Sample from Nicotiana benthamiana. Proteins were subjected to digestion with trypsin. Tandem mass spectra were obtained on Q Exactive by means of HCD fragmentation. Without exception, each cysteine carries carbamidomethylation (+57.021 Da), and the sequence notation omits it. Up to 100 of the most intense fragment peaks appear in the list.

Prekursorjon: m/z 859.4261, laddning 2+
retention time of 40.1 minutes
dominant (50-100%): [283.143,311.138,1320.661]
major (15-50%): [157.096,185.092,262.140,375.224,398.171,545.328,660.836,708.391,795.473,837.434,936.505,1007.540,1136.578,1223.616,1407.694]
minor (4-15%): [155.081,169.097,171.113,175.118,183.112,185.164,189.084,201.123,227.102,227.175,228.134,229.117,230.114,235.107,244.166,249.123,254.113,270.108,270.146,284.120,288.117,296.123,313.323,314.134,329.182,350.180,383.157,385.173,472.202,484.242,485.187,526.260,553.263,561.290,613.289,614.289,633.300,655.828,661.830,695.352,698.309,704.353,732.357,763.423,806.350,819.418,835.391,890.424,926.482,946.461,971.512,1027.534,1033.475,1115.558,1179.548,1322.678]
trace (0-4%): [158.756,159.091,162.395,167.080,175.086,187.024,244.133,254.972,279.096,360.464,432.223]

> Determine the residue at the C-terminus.
K = lysine.

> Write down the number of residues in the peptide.
15 residues in total.

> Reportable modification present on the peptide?
The answer is no.

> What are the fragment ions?
a2+: 283.143
y12+: 1320.661
b2+: 311.138
y7+: 837.434
y9+: 1007.540
y13+: 1407.694
y8+: 936.505
y11+: 1223.616
y12++: 660.836
y6+: 708.391
int(SP): 185.092
y10+: 1136.578
y3+: 375.224
y2+: 262.140
b3+: 398.171
int(SP-CO): 157.096
y5+: 545.328
int(PSEA): 385.173
y13-H2O++: 695.352
y13++: 704.353
int(FS): 235.107
int(VE-CO): 201.123
int(PSE-H2O): 296.123
y7-H2O+: 819.418
int(PSEAV): 484.242
int(SEA): 288.117
int(VE): 229.117
int(AV): 171.113
int(II): 227.175
int(PSE): 314.134
int(SEA-H2O): 270.108
int(SP-H2O): 167.080

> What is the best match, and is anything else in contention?
YFSPSEAVEYGIIDK
Chance of being right: 90%
Alternatives: none

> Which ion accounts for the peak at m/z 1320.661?
m/z 1320.661, ion y12+, the last 12 residues (PSEAVEYGIIDK), charge 1+.

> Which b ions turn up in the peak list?
b2 and b3.

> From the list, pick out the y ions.
y2, y3, y5, y6, y7, y8, y9, y10, y11, y12 and y13.

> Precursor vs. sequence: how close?
Against the calculated m/z of 859.4196, the error is +7.6 ppm.